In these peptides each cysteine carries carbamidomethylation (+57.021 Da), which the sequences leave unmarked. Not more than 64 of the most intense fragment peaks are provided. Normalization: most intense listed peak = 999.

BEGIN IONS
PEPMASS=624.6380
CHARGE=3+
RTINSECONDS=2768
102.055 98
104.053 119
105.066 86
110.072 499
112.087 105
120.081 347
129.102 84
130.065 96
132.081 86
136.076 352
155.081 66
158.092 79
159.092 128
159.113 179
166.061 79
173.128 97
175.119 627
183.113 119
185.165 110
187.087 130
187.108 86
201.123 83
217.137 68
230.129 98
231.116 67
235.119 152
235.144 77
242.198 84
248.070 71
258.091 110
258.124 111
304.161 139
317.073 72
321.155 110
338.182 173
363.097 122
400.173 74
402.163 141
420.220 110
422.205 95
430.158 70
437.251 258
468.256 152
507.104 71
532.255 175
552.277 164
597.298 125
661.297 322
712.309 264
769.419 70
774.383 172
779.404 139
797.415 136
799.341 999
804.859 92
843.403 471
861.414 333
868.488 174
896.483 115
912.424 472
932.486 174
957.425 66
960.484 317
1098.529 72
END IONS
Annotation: 175.119: y1 +R, 338.182: y2 +Y, 437.251: y3 +V, 552.277: y4 +D, 712.309: y5 +C, 799.341: y6 +S, 400.173: y6^2, 912.424: y7 +I, 1098.529: y9 +SV, 532.255: b4, 661.297: b5 +E, 774.383: b6 +L, 861.414: b7 +S, 960.484: b8 +V, 158.092: y1-NH3, 321.155: y2-NH3, 420.220: y3-NH3, 597.298: y10-H2O^2, 468.256: b4-CH4SO, 797.415: b7-CH4SO, 843.403: b7-H2O, 422.205: b7-H2O^2, 896.483: b8-CH4SO, 242.198: a2, 932.486: a8, 159.113: int. SV-CO, 173.128: int. LS-CO, 183.113: int. LS-H2O, 187.108: int. SV, 201.123: int. LS, 248.070: int. SC, 363.097: int. SCD, 102.055: imm. E, 104.053: imm. M, 112.087: imm. R-NH3, 136.076: imm. Y
Peptide: RIM[Oxidation]DELSVISCDVYR (prob. 0.99)
Calculated monoisotopic mass: 1870.8917 Da; Mass error: +0.2 ppm; Explained intensity: 69%; Cleavages seen: 11 of 14; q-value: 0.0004; From protein: Phosphoenolpyruvate carboxylase (ppc, P00864); Protein positions: 655-669; Residues the ladder does not order: R1-D4

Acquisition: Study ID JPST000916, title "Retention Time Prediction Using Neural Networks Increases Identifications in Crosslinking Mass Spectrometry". The sample was obtained from Escherichia coli. Conditions of this sample: strain: K-12 BW25113; material: cell lysate (soluble high molecular weight proteome); treatment: crosslinked with disuccinimidyl suberate; extract: SEC fractions pooled, SCX and hSAX fractionation; fraction: SCX 18, hSAX 10. Protein digestion was performed with trypsin. What were the spectra measured on? Q Exactive.